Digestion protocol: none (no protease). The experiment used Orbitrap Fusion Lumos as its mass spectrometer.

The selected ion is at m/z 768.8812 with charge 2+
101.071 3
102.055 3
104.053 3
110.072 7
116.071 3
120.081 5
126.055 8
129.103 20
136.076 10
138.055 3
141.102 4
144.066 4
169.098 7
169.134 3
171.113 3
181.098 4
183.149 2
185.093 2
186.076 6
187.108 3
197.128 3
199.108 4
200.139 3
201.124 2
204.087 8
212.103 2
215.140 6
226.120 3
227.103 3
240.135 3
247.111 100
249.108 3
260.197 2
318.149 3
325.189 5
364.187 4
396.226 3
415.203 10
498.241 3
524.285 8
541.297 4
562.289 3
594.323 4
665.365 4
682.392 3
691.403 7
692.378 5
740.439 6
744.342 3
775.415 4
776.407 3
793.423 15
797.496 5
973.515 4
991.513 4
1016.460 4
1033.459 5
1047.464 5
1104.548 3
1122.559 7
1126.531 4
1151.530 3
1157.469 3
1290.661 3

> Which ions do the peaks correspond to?
y2 = 247.111 | y3 = 318.149 | y4 = 415.203 | y7 = 744.342 | b2 = 199.108 | b6 = 594.323 | b7 = 665.365 | b8 = 793.423 | b10 = 991.513 | b11 = 1122.559 | b13 = 1290.661 | b2-H2O = 181.098 | b8-H2O = 775.415 | b8-NH3 = 776.407 | b10-H2O = 973.515 | b11-H2O = 1104.548 | a2 = 171.113 | int. PA-CO = 141.102 | int. PA = 169.098 | int. PV-CO = 169.134 | int. PV = 197.128 | int. QP = 226.120 | int. PVQ = 325.189 | int. APVQ = 396.226 | int. PTMPA = 498.241 | int. PVQAQ = 524.285 | imm Q = 101.071 | imm M = 104.053

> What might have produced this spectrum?
TPAPVQAQPTMPAPM (0.99)

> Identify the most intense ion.
m/z 247.111 is due to y2, that is, the last 2 residues (PM), charge 1+.